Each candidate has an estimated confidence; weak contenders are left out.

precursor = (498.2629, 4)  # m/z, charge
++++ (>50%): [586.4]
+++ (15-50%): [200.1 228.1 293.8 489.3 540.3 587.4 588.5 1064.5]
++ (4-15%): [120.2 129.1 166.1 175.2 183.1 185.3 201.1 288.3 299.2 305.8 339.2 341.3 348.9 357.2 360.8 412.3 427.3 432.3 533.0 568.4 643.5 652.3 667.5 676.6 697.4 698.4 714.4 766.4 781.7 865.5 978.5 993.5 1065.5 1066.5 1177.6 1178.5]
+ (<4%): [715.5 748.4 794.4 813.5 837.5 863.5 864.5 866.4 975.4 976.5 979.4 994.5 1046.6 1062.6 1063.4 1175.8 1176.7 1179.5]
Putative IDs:
- HGLGWSAAPVAGADGGAGGLLR 90%
Modifications: none
Monoisotopic mass: 1989.0181 Da
Share of listed intensity explained: 35%
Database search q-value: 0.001
Species: Homo sapiens
Precursor neutral mass: 1989.022 Da
Fragment annotation: 175.2 [y1], 288.3 [y2], 586.4 [y6], 293.8 [y6 2+], 643.5 [y7], 813.5 [y18 2+], 183.1 [b4 2+], 976.5 [b10], 1175.8 [b13], 568.4 [y6-H2O], 587.4 [y6 isotope]

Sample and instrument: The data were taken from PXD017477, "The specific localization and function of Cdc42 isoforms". Sample organism: Homo sapiens. Sample conditions: strain: HEK; material: cell lysate; extract: GFP-Trap immunoprecipitation, on-bead trypsin/LysC digest; time: 2 days after transfection. The proteins underwent trypsin digestion. Measured on Orbitrap Fusion (HCD). The fragment scans are low resolution (about ±0.5 m/z).